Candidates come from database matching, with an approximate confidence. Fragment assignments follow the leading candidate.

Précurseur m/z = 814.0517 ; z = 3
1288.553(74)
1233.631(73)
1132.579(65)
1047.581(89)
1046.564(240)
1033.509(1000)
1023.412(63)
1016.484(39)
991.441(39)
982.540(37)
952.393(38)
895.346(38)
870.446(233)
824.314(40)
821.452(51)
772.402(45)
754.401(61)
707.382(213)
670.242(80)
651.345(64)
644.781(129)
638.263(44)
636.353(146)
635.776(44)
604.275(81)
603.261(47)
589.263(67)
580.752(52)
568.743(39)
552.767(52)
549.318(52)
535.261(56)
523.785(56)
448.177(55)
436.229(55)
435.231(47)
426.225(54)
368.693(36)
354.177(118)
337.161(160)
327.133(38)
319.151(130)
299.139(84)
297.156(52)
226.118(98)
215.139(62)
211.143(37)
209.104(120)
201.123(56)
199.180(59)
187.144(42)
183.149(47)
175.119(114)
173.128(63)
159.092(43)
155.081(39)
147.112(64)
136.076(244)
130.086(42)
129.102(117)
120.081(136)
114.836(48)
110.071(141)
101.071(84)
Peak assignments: 175.12 y1, 436.23 y3, 549.32 y4, 636.35 y5, 707.38 y6, 870.45 y7, 1033.51 y8, 1132.58 y9, 1233.63 y10, 209.10 b2, 337.16 b3, 535.26 b5, 638.26 b6, 991.44 b10, 552.77 b11(2+), 604.28 b12(2+), 1016.48 y8-NH3, 319.15 b3-H2O, 155.08 internal PG, 173.13 internal TV-CO, 201.12 internal TV, 226.12 internal QP, 297.16 internal AQP, 299.14 internal YY-CO, 327.13 internal YY, 354.18 internal PGAQ, 101.07 immonium Q, 110.07 immonium H, 120.08 immonium F, 136.08 immonium Y
Ranking:
1) HAQPTCPGAQLCTVYYASLNFR (99%)
Modified residues: none
Molecular formula: C108H162N30O31S2
Matched intensity: 65%
Bonds covered: 15 of 21
Protein match: Fatty acid synthase (FASN, P49327)
Protein's organism: Homo sapiens
Precursor neutral mass: 2439.133 Da
Residues the ladder does not order: H1-A2, P4-T5, P7-Q10, N20-F21

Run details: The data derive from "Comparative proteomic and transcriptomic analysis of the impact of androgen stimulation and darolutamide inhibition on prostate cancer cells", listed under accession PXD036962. The sample was prepared from Homo sapiens. Conditions of this sample: strain: VCaP; material: prostate cancer cell line. The digesting enzyme was trypsin. Data were collected with HCD fragmentation on Q Exactive Plus.